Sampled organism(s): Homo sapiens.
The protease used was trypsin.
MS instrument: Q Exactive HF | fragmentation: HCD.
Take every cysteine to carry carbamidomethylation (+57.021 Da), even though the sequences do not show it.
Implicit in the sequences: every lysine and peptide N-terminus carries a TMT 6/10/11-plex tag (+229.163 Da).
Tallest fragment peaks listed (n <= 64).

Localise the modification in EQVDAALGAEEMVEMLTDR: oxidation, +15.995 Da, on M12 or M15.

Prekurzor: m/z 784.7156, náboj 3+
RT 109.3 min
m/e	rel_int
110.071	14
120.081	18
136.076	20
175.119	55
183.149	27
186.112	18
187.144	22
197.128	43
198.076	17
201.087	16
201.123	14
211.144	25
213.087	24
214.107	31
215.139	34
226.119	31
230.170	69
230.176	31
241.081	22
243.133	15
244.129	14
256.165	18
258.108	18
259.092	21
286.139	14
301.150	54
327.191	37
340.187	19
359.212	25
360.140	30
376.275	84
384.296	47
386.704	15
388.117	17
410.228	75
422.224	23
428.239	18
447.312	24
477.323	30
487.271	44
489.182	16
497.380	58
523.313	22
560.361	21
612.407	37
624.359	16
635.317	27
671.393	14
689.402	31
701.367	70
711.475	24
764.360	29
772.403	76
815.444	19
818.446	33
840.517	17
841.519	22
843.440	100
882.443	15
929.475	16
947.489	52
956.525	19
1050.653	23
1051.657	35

Agreement with y5 at 635.317 and y6 at 764.360 is found for M12 but not for M15. M12 is the modified position, so the peptide reads EQVDAALGAEEM(ox)VEMLTDR.

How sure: confident, 99%
Fragment assignments: y1 at 175.119, intact tag at 230.170, y4-NH3++ at 244.129, AAL internal at 256.165, DAA internal at 258.108, VDA internal at 286.139, b1 at 359.212, b2 at 487.271, y5 at 635.317, b4 at 701.367, y6 at 764.360, b5 at 772.403, a6 at 815.444, b6 at 843.440, b7 at 956.525